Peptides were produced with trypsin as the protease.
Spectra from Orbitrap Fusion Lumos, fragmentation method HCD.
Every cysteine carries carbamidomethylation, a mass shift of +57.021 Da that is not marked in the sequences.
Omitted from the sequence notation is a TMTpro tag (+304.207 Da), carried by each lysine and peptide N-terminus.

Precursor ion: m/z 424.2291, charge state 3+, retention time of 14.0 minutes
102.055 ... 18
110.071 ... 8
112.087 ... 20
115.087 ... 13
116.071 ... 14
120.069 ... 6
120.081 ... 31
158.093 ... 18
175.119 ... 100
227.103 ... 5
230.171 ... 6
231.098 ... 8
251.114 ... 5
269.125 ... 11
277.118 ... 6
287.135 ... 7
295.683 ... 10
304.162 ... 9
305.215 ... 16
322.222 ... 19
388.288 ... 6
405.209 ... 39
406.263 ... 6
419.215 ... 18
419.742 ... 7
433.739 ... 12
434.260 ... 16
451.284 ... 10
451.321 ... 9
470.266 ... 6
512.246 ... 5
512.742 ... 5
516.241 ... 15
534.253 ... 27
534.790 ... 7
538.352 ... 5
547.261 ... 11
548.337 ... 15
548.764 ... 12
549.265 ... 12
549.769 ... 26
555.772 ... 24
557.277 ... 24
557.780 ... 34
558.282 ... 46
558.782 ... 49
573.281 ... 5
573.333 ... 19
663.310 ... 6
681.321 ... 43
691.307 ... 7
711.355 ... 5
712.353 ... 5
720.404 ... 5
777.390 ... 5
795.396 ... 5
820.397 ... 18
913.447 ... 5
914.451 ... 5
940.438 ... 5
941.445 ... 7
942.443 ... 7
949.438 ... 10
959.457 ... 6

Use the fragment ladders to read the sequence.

Precursor at m/z 424.2291 and 3+, hence neutral mass 1269.665 Da.

y series, C-terminal end first, starting from the mass of water plus a proton (19.018):
y1 175.119: +156.101 = R
y2 304.162: +129.043 = E
y3 405.209: +101.047 = T
y4 534.253: +129.044 = E
y5 681.321: +147.068 = F
Remaining mass between the last y ion and MH+: 589.35 = tentatively E + R, or V + W, after taking off the terminal +304.21, order unknown

So far the sequence reads <589.35>FETER, with masses in place of the unread parts.

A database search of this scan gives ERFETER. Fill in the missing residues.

Gap 589.35 -> (tmtpro)-ER (589.351)
Whole peptide: calculated 1269.664 Da, measured 1269.665.

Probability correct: 99%
Peaks accounted for: 175.119 (y(1)); 304.162 (y(2)); 405.209 (y(3)); 534.253 (y(4)); 681.321 (y(5)); 419.215 (y(6)^2); 434.260 (b(1)); 295.683 (b(2)^2); 433.739 (b(4)^2); 158.093 (y(1)-NH3); 287.135 (y(2)-NH3); 516.241 (y(4)-H2O); 663.310 (y(5)-H2O); 820.397 (y(6)-NH3); 573.333 (b(2)-NH3); 720.404 (b(3)-NH3); 406.263 (a(1)); 231.098 (ET internal); 277.118 (FE internal); 102.055 (immonium E); 112.087 (immonium R-NH3); 120.081 (immonium F); 305.215 (tag ion)